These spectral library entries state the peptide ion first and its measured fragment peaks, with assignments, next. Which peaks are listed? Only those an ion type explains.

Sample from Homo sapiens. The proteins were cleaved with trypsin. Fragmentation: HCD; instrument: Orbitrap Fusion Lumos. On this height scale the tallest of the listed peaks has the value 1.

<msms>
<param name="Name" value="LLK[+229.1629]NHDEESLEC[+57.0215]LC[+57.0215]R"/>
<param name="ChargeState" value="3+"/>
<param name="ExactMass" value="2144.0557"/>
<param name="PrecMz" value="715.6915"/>
<mzs>110.071 158.092 175.118 199.179 230.169 252.110 253.092 318.122 409.757 418.271 467.271 472.307 475.784 531.788 540.306 584.430 604.827 608.264 639.339 698.475 710.018 724.393 737.306 850.388 937.417 1066.469 1195.503 1310.529 1447.580</mzs>
<intensities>0.500 0.103 0.560 0.222 1.000 0.116 0.127 0.205 0.116 0.153 0.249 0.159 0.539 0.151 0.184 0.262 0.235 0.410 0.146 0.325 0.118 0.122 0.273 0.320 0.680 0.430 0.699 0.712 0.164</intensities>
<ion>"imm H" "y1-NH3+" "y1+" "a2+" "tag ion" "int(NH)" "int(HD)" "y2-NH3+" "b5-NH3++" "b5++" "b6-NH3++" "int(K[+229.1629]N)" "b6++" "b7-NH3++" "b7++" "b3+" "b8++" "y4+" "b9-H2O++" "b4+" "precursor-NH3+++" "int(K[+229.1629]NHD)" "y5+" "y6+" "y7+" "y8+" "y9+" "y10+" "y11+"</ion>
</msms>
Chance of being right: 99%

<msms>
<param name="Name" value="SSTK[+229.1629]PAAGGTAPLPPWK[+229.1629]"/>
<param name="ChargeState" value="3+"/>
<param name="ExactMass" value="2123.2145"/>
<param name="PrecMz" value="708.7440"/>
<mzs>230.171 330.209 376.278 378.736 556.368 562.358 570.821 633.381 659.412 756.466 773.437 801.473 872.513 966.599 1087.605 1158.641</mzs>
<intensities>0.589 0.378 0.362 0.845 0.073 0.228 0.111 0.280 0.579 1.000 0.078 0.093 0.081 0.124 0.116 0.192</intensities>
<ion>"tag ion" "y3++" "y1+" "y4++" "int(TK[+229.1629]P)" "y2+" "b11-H2O++" "b4+" "y3+" "y4+" "b15-NH3++" "b6+" "b7+" "y6+" "b10+" "b11+"</ion>
</msms>
Chance of being right: 99%

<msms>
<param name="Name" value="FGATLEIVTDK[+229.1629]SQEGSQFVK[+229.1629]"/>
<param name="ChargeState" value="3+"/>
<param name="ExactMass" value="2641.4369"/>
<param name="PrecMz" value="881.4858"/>
<mzs>120.080 177.101 187.144 197.128 205.097 212.103 215.139 230.113 230.170 243.134 276.134 343.198 359.172 376.276 377.184 462.274 475.344 490.269 601.299 619.309 622.413 733.442 750.473 798.462 837.506 847.457 855.976 894.524 897.495 906.498 947.033 947.518 956.033 1004.061 1005.562 1012.574 1023.567 1068.086 1077.094 1133.631 1238.662</mzs>
<intensities>0.357 0.143 0.198 0.068 0.422 0.143 0.183 0.097 0.687 0.158 0.166 0.067 0.393 0.715 0.141 0.071 0.321 0.075 0.138 0.107 0.334 0.062 0.087 0.606 0.119 0.062 0.313 0.364 0.130 0.921 0.072 0.142 1.000 0.063 0.065 0.524 0.233 0.133 0.556 0.251 0.109</intensities>
<ion>"imm F" "a2+" "int(TL-CO)" "int(TL-H2O)" "b2+" "int(GAT-H2O)" "int(TL)" "int(GAT)" "tag ion" "int(LE)" "b3+" "int(GATL)" "b4-H2O+" "y1+" "b4+" "a5+" "y2+" "b5+" "b6-H2O+" "b6+" "y3+" "y4-NH3+" "y4+" "y10++" "y5+" "y11-NH3++" "y11++" "y6+" "y12-H2O++" "y12++" "y13-H2O++" "y13-NH3++" "y13++" "y14-NH3++" "y7-H2O+" "y14++" "y7+" "y15-H2O++" "y15++" "y16++" "y9+"</ion>
</msms>
Chance of being right: 99%

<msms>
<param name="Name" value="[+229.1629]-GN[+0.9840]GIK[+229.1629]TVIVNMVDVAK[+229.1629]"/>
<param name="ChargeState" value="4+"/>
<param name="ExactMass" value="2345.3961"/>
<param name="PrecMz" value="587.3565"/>
<mzs>230.170 376.276 402.219 447.313 465.296 506.812 515.818 543.807 546.380 565.352 572.398 621.895 622.402 661.409 671.428 728.450 760.475 793.975 794.471 901.017</mzs>
<intensities>0.526 0.963 0.177 0.786 0.111 0.082 0.143 0.089 0.309 0.466 0.245 0.562 0.587 0.594 0.346 1.000 0.113 0.200 0.216 0.186</intensities>
<ion>"tag ion" "y1+" "b2+" "y2+" "b5++" "b6-H2O++" "b6++" "y8-H2O++" "y3+" "b7++" "int(IK[+229.1629]T)" "b8++" "b8++ M+1" "y4+" "b9++" "b10++" "y5+" "b11++" "b11++ M+1" "b13++"</ion>
</msms>
Chance of being right: 98%